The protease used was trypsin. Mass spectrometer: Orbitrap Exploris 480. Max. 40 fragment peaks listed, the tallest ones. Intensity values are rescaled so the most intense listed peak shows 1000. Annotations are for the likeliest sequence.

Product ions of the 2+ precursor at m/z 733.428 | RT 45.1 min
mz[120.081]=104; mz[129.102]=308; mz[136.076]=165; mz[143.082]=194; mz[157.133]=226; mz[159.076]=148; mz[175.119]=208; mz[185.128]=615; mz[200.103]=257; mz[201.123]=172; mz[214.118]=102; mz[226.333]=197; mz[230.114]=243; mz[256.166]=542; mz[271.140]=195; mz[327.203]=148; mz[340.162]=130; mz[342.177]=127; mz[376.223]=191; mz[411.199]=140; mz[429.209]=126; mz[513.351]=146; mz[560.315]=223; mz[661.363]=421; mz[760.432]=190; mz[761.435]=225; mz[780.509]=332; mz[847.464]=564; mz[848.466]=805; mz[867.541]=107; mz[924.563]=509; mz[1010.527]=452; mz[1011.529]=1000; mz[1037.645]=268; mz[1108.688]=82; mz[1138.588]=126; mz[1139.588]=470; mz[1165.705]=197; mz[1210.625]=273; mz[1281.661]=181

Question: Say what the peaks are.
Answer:
| m/z | ion |
|---|---|
| 513.351 | y4 |
| 780.509 | y7 |
| 867.541 | y8 |
| 924.563 | y9 |
| 1037.645 | y10 |
| 1108.688 | y11 |
| 1165.705 | y12 |
| 159.076 | b2 |
| 230.114 | b3 |
| 429.209 | b6 |
| 129.102 | y1-H2O |
| 340.162 | b5-H2O |
| 411.199 | b6-H2O |
| 200.103 | internal AAG |
| 214.118 | internal AAA |
| 271.140 | internal AAAG |

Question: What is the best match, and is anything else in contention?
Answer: SAAAGALGSPGLPLRK [confident, 99%]
Apparently also in the isolation window: IAAAQYSVTGSAVAR/2 at m/z 732.89, with y1 175.119, b2 185.128, b3 256.166, b4 327.203, y6 560.315, y7 661.363, y8 760.432, y9 847.464, y10 1010.527, y11 1138.588